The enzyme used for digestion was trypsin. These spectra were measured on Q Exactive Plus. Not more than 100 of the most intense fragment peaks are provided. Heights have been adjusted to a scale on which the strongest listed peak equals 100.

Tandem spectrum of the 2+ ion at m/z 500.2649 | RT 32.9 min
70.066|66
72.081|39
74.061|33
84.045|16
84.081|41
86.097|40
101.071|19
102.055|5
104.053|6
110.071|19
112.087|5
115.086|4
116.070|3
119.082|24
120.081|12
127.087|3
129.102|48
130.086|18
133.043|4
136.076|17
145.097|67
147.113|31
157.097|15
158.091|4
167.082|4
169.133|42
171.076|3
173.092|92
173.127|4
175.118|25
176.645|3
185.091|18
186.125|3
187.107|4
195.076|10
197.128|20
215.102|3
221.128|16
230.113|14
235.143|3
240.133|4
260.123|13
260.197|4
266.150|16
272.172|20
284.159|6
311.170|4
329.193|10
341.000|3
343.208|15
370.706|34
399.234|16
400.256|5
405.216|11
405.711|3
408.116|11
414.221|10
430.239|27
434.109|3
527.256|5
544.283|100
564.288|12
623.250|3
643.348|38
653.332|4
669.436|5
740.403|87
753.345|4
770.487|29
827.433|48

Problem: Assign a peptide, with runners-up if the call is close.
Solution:
  TASPVNSPAR (prob. 0.99)

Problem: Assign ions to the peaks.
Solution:
ion	m/z
imm(P)	70.066
imm(V)	72.081
a1	74.061
imm(R-NH3)	112.087
a2	145.097
internal SP-CO	157.097
y1-NH3	158.091
internal SP-H2O	167.082
internal PV-CO	169.133
b2	173.092
y1	175.118
internal SP	185.091
internal PV	197.128
b3	260.123
internal SPV-H2O	266.150
internal SPV	284.159
internal PVN	311.170
y3	343.208
y7(2+)	370.706
y8-H2O(2+)	405.216
y8-NH3(2+)	405.711
y8(2+)	414.221
y4	430.239
y5-NH3	527.256
y5	544.283
y6	643.348
y7	740.403
y8	827.433

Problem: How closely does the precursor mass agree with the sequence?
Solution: Error +0.7 ppm vs. calculated m/z 500.2645.